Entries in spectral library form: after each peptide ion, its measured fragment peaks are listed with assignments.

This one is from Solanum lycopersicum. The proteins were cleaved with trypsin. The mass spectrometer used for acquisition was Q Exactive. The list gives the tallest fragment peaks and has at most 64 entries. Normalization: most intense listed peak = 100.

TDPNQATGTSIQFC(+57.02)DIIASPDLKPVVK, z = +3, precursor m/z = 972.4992
<peaks>
* 120.081|21 <imm(F)>
* 129.102|9 <y1-H2O>
* 136.076|6
* 147.112|11 <y1>
* 184.108|8 <int(PN-CO)>
* 189.086|6 <a2>
* 197.128|7 <int(PV)>
* 201.124|9 <int(SI)>
* 212.103|63 <int(PN)>
* 213.087|9 <int(DP)>
* 225.712|6
* 229.130|7
* 242.149|6 <int(IQ)>
* 246.183|8 <y2>
* 276.066|10 <int(C(+57.02)D)>
* 296.198|7 <int(PVV)>
* 323.137|6
* 326.173|9 <int(PDL)>
* 340.161|62 <int(PNQ)>
* 371.162|6
* 411.199|30 <int(PNQA)>
* 413.204|10 <int(SPDL)>
* 423.133|20 <int(FC(+57.02)D)>
* 428.181|7 <b4>
* 442.243|9
* 442.301|77 <y4>
* 448.286|23 <y8(2+)>
* 454.269|22 <int(PDLK)>
* 484.239|9
* 511.165|6
* 513.267|8
* 541.296|6
* 551.192|11 <int(QFC(+57.02)D)>
* 556.237|22 <b5>
* 570.398|10 <y5>
* 627.275|24 <b6>
* 664.277|10
* 683.485|32 <y6>
* 728.325|8 <b7>
* 811.355|7
* 851.967|7
* 895.560|81 <y8>
* 900.797|17
* 907.507|12
* 982.595|66 <y9>
* 998.486|8
* 1053.630|100 <y10>
* 1094.586|9 <y20(2+)>
* 1095.096|19 <y20(2+) M+1>
* 1145.122|24 <y21(2+)>
* 1145.607|12
* 1146.115|24
* 1166.705|62 <y11>
* 1181.132|12
* 1279.790|10 <y12>
* 1394.828|22 <y13>
* 1420.615|12
* 1458.708|19
* 1554.876|20 <y14>
* 1555.854|27
* 1701.946|12 <y15>
</peaks>
Probability correct: 0.99

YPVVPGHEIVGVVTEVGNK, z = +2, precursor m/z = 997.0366
<peaks>
* 129.102|18 <y1-H2O>
* 136.076|10 <imm(Y)>
* 147.113|9 <y1>
* 169.134|21 <int(PV-CO)>
* 197.129|47 <int(PV)>
* 204.086|13
* 233.129|13 <a2>
* 258.145|13
* 261.124|46 <b2>
* 261.154|11 <y2>
* 296.196|33 <int(PVV)>
* 318.177|33 <y3>
* 360.193|73 <b3>
* 431.266|50 <a4>
* 459.257|63 <b4>
* 534.265|11 <int(PGHEI)>
* 647.338|12 <y6>
* 746.397|15 <y7>
* 767.918|51 <y15(2+)>
* 789.430|13
* 888.495|15
* 902.503|17 <y9>
* 915.522|12 <y18(2+)>
* 951.414|14
* 1001.561|12 <y10>
* 1050.464|12
* 1114.649|18 <y11>
* 1151.544|17
* 1223.549|14
* 1224.540|15
* 1247.684|13 <b12>
* 1295.616|12
* 1473.671|13
* 1489.721|21
* 1490.732|61
* 1491.711|90
* 1534.812|97 <y15>
* 1535.836|100
* 1536.813|34
</peaks>
Probability correct: 0.99

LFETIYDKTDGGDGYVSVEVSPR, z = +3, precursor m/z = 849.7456
<peaks>
* 120.081|35 <imm(F)>
* 129.102|13
* 136.076|42 <imm(Y)>
* 175.119|11 <y1>
* 187.108|4 <int(VS)>
* 213.086|3
* 233.165|48 <a2>
* 255.146|8 <y2-NH3>
* 261.160|28 <b2>
* 272.172|7 <y2>
* 277.119|7 <int(FE)>
* 283.144|13
* 300.155|9
* 311.139|9
* 326.172|4
* 359.203|16 <y3>
* 360.156|3
* 390.202|11 <b3>
* 458.272|21 <y4>
* 472.252|11
* 473.241|15 <b4-H2O>
* 491.249|4 <b4>
* 539.282|8
* 576.344|4
* 586.320|6 <b5-H2O>
* 587.314|37 <y5>
* 686.383|19 <y6>
* 705.320|7
* 717.899|4
* 749.902|11
* 773.415|100 <y7>
* 808.937|3
* 809.433|7
* 818.439|4
* 833.414|10 <y16(2+)>
* 840.933|8
* 852.337|7
* 860.440|4
* 872.487|47 <y8>
* 890.922|8 <y17(2+)>
* 897.415|10
* 905.436|4
* 909.361|8
* 972.454|10 <y18(2+)>
* 975.473|12
* 1010.498|7
* 1033.490|8
* 1035.546|3 <y9>
* 1044.431|7
* 1079.527|5 <y20(2+)>
* 1088.563|4
* 1092.562|15 <y10>
* 1144.547|7
* 1155.629|4
* 1217.603|4
* 1274.630|16
* 1286.580|7
* 1321.644|10 <y13>
* 1322.628|4 <b12-H2O>
* 1388.699|3
* 1436.673|12 <y14>
* 1437.667|12 <b13-H2O>
* 1512.698|4 <b14>
* 1537.715|10 <y15>
</peaks>
Probability correct: 0.99

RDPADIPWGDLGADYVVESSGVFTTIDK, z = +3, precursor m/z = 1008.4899
<peaks>
* 120.081|7 <imm(F)>
* 129.102|6 <y1-H2O>
* 136.076|23 <imm(Y)>
* 147.112|5 <y1>
* 225.919|5
* 262.139|17 <y2>
* 272.135|5 <b2>
* 277.119|4
* 303.864|4
* 357.174|4 <int(DLGA)>
* 375.223|5 <y3>
* 440.226|5 <b4>
* 456.189|19 <int(PWGD)>
* 476.271|19 <y4>
* 555.252|61 <b5>
* 562.263|5 <b10(2+)>
* 577.319|15 <y5>
* 619.310|5
* 626.290|6 <int(PWGDLG)>
* 662.309|4
* 668.337|100 <b6>
* 724.384|29 <y6>
* 740.343|14 <b14(2+)>
* 765.348|13
* 812.357|30
* 814.876|21
* 821.876|13 <b15(2+)>
* 880.478|27 <y8>
* 951.467|17 <b8>
* 967.507|17 <y9>
* 968.526|6
* 1046.516|5
* 1054.537|42 <y10>
* 1123.513|33 <b10>
* 1183.581|39 <y11>
* 1236.599|5 <b11>
* 1282.651|56 <y12>
* 1364.657|7 <b13>
* 1381.716|20 <y13>
* 1479.693|28 <b14>
* 1642.777|14
* 1644.767|6
* 1742.832|6
</peaks>
Probability correct: 0.99